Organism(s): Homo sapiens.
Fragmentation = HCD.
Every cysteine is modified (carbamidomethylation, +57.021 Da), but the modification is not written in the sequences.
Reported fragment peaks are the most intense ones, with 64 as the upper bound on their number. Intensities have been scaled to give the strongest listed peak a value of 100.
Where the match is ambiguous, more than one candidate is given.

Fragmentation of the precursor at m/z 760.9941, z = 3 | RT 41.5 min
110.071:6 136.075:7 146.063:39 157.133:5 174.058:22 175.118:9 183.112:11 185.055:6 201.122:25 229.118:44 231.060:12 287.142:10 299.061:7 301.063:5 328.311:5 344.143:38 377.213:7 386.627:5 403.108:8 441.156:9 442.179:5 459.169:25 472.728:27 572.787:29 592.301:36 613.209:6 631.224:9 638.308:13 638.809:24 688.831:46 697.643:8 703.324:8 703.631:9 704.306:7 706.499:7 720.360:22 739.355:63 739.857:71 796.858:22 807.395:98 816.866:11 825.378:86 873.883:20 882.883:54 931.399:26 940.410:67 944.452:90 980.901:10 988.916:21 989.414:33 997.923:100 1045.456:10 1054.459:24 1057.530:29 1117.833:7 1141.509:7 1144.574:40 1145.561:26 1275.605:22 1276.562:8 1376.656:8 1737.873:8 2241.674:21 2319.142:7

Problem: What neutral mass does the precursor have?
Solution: 2279.960 Da, where the mass equals 3 times (m/z − 1.00728).

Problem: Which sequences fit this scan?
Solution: {"[Acetyl]-MLDDDGDTTMSLHSQGSATTR": "confident, 99%"}

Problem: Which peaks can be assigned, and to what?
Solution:
| m/z | ion |
|---|---|
| 175.118 | y(1) |
| 377.213 | y(3) |
| 592.301 | y(6) |
| 720.360 | y(7) |
| 807.395 | y(8) |
| 944.452 | y(9) |
| 472.728 | y(9)(2+) |
| 1057.530 | y(10) |
| 1144.574 | y(11) |
| 572.787 | y(11)(2+) |
| 1275.605 | y(12) |
| 638.308 | y(12)(2+) |
| 1376.656 | y(13) |
| 688.831 | y(13)(2+) |
| 739.355 | y(14)(2+) |
| 796.858 | y(15)(2+) |
| 825.378 | y(16)(2+) |
| 882.883 | y(17)(2+) |
| 940.410 | y(18)(2+) |
| 997.923 | y(19)(2+) |
| 1054.459 | y(20)(2+) |
| 174.058 | b(1) |
| 287.142 | b(2) |
| 816.866 | y(16)-NH3(2+) |
| 873.883 | y(17)-H2O(2+) |
| 931.399 | y(18)-H2O(2+) |
| 988.916 | y(19)-H2O(2+) |
| 989.414 | y(19)-NH3(2+) |
| 1045.456 | y(20)-H2O(2+) |
| 146.063 | a(1) |
| 183.112 | internal SL-H2O |
| 201.122 | internal SL |
| 229.118 | internal LD |
| 231.060 | internal DD |
| 344.143 | internal LDD |
| 403.108 | internal DDDG |
| 459.169 | internal LDDD |
| 110.071 | imm H |
| 739.857 | y(14)(2+) 13C |

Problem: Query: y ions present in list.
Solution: y1, y3, y6, y7, y8, y9, y10, y11, y12, y13, y14, y15, y16, y17, y18, y19 and y20.

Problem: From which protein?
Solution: C-type lectin domain family 1 member A (CLEC1A, Q8NC01), residues 11 to 31.

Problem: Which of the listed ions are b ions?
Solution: b1 and b2.

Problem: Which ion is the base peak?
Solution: For m/z 997.923, the assignment is y(19)(2+): the last 19 residues (DDDGDTTMSLHSQGSATTR), charge 2+.